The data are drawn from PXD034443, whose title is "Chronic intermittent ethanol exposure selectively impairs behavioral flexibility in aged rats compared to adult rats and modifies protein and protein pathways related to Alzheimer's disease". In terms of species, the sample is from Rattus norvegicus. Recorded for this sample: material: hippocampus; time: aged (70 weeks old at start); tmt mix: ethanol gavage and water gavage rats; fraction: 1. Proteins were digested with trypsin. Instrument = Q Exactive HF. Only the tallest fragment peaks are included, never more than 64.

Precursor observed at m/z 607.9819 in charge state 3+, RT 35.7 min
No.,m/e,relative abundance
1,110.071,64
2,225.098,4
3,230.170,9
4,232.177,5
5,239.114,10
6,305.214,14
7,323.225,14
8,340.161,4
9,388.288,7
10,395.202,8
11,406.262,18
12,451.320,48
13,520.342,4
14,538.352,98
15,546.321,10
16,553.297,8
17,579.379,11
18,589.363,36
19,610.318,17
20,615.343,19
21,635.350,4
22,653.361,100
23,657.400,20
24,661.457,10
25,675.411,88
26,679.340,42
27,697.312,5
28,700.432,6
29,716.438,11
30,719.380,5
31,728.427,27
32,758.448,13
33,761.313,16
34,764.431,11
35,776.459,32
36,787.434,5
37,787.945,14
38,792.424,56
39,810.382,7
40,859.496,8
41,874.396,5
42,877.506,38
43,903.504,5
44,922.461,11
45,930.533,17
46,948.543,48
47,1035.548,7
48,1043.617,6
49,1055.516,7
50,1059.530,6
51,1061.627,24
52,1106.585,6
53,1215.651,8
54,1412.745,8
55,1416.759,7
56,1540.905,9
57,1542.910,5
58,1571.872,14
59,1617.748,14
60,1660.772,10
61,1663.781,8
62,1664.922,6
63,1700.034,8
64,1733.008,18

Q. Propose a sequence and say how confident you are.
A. [TMTpro]-TM[Oxidation]GC[Trioxidation]LATTHSK[TMTpro]
Posterior probability: 90%

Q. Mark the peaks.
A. 538.35 y2 | 675.41 y3 | 110.07 imm H | 451.32 y1 | 948.54 y6 | 877.51 y5 | 776.46 y4 | 1061.63 y7 | 657.40 y3-H2O | 406.26 b1 | 610.32 b3 | 930.53 y6-H2O | 761.31 b4 | 305.21 intact tag | 758.45 y4-H2O | 546.32 b3-CH4SO | 239.11 internal-TH | 859.50 y5-H2O | 553.30 b2 | 1043.62 y7-H2O | 697.31 b4-CH4SO | 874.40 b5 | 520.34 y2-H2O | 225.10 internal-HS | 340.16 internal-TTH